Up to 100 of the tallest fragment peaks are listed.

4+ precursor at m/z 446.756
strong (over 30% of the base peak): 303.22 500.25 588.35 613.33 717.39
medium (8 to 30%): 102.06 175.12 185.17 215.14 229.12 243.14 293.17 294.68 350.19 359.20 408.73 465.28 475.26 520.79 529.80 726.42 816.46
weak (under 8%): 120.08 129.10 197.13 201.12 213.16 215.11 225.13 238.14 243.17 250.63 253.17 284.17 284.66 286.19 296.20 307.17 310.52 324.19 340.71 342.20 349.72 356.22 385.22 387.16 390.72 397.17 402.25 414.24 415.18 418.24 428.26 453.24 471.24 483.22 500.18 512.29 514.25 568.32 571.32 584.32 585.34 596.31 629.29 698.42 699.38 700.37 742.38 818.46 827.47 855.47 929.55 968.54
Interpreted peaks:
102.06 → immonium E
175.12 → y1
185.17 → int. LV-CO
201.12 → int. DL-CO
213.16 → int. LV
215.14 → int. LE-CO
225.13 → int. LE-H2O
229.12 → int. DL
238.14 → y4++
243.14 → int. LE
250.63 → b4++
253.17 → b2-NH3
286.19 → y2-NH3
294.68 → y5++
303.22 → y2
307.17 → b5++
310.52 → y8+++
342.20 → int. DLL
350.19 → y6-H2O++
356.22 → int. LLE
359.20 → y6++
385.22 → b3
387.16 → int. RDD
408.73 → y7++
414.24 → int. LGDK
415.18 → int. ELGD
418.24 → y3
465.28 → y8++
471.24 → int. DLLE
475.26 → y4
483.22 → b4-NH3
500.25 → b4
520.79 → y9-H2O++
529.80 → y9++
571.32 → y5-NH3
585.34 → a5
588.35 → y5
596.31 → b5-NH3
613.33 → b5
698.42 → a6
699.38 → y6-H2O
717.39 → y6
726.42 → b6
816.46 → y7
827.47 → a7
855.47 → b7
968.54 → b8
Match: LRDDLLELVELGDKR
Est. probability: 0.99
PTMs: none
Elemental formula: C77H134N22O26
Matched intensity: 90%
Cleavages seen: 12 of 14
From protein: ABC-2 type transport system ATP-binding protein (SAMN02745219_00204, A0A1M6AMH7)
Protein positions: 112-126
Measured neutral mass: 1782.995 Da

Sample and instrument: The material is from Desulfofundulus sp. TPOSR. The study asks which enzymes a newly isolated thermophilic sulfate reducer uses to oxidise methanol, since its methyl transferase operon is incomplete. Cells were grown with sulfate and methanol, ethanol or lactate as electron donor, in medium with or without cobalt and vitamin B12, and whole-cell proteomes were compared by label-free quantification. Recorded for this sample: strain: TPOSR (DSM 110707); genome: GCF_011393055.1; material: cells; treatment: methanol (20 mM) as electron donor; time: mid-exponential phase. The proteins underwent trypsin digestion. Which instrument and fragmentation? Orbitrap Exploris 480 and HCD.